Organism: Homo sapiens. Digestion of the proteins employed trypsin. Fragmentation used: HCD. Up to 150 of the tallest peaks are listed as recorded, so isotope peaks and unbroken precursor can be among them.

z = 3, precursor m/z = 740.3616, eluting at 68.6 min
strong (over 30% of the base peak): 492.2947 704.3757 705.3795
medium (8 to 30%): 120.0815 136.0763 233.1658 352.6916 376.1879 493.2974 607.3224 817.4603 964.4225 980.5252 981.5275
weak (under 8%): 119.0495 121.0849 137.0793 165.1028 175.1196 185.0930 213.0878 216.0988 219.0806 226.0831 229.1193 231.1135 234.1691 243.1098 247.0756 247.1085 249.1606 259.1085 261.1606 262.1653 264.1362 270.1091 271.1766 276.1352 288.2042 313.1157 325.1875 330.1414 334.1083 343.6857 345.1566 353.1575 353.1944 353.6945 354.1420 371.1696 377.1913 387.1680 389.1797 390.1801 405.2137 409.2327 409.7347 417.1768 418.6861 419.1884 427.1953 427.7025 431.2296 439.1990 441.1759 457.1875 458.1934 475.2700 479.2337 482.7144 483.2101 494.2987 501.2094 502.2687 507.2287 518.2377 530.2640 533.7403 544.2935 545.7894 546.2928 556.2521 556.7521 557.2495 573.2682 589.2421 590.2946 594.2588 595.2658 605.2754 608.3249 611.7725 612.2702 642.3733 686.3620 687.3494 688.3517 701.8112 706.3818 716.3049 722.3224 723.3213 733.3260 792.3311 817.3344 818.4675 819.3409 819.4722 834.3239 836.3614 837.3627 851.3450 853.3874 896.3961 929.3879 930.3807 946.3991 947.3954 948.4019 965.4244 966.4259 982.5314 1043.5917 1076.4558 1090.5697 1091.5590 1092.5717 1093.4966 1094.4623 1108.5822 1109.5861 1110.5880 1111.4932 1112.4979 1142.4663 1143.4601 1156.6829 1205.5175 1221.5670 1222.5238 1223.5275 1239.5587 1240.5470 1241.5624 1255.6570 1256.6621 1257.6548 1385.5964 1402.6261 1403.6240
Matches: {"FLDMSQNQFQYLPDGFLR": "99%"}
Elemental formula: C102H147N25O29S; Calculated monoisotopic mass: 2218.0517 Da; Precursor mass error: +5.1 ppm; From protein: Transforming growth factor beta activator LRRC33 (NRROS, Q86YC3); Residues whose order the peaks leave open: F1-L2, G15-F16
Fragment ions:
ion	m/z
y1+	175.1196
y2+	288.2042
y4+	492.2947
y5+	607.3224
y6+	704.3757
y6++	352.6916
y7+	817.4603
y7++	409.2327
y8+	980.5252
y9+	1108.5822
y10+	1255.6570
b2+	261.1606
b3+	376.1879
b4+	507.2287
b5+	594.2588
b6+	722.3224
b7+	836.3614
b8+	964.4225
b9+	1111.4932
b10+	1239.5587
b11+	1402.6261
y2-NH3+	271.1766
y4-NH3+	475.2700
y5-NH3+	590.2946
y6-H2O+	686.3620
y6-NH3+	687.3494
y6-H2O++	343.6857
y9-H2O+	1090.5697
y9-NH3+	1091.5590
y9-H2O++	545.7894
b7-NH3+	819.3409
b8-NH3+	947.3954
b9-NH3+	1094.4623
b10-NH3+	1222.5238
b11-NH3+	1385.5964
a2+	233.1658
a4+	479.2337
int(PD-CO)	185.0930
int(PD)	213.0878
int(SQ)	216.0988
int(MS)	219.0806
int(LD)	229.1193
int(QN)	243.1098
int(DM)	247.0756
int(PDG)	270.1091
int(QF)	276.1352
int(SQN)	330.1414
int(DMS)	334.1083
int(QNQ)	371.1696
int(NQF)	390.1801
int(QYL)	405.2137
int(PDGF)	417.1768
int(FQY)	439.1990
int(QYLP)	502.2687
int(QNQF)	518.2377
int(PDGFL)	530.2640
F immonium	120.0815
Y immonium	136.0763
F immonium isotope	121.0849
Y immonium isotope	137.0793
a2+ isotope	234.1691
b2+ isotope	262.1653
y6++ isotope	353.1944
y6++ 2nd isotope	353.6945
b3+ isotope	377.1913
y7++ isotope	409.7347
y4+ isotope	493.2974
y4+ 2nd isotope	494.2987
y9-H2O++ isotope	546.2928
b5+ isotope	595.2658
y5+ isotope	608.3249
y6-NH3+ isotope	688.3517
y6+ isotope	705.3795
y6+ 2nd isotope	706.3818
b6+ isotope	723.3213
y7+ isotope	818.4675
y7+ 2nd isotope	819.4722
b7+ isotope	837.3627
b8-NH3+ isotope	948.4019
b8+ isotope	965.4244
b8+ 2nd isotope	966.4259
y8+ isotope	981.5275
y8+ 2nd isotope	982.5314
y9-NH3+ isotope	1092.5717
y9+ isotope	1109.5861
y9+ 2nd isotope	1110.5880
b9+ isotope	1112.4979
b10-NH3+ isotope	1223.5275
y10+ isotope	1256.6621
y10+ 2nd isotope	1257.6548
b11+ isotope	1403.6240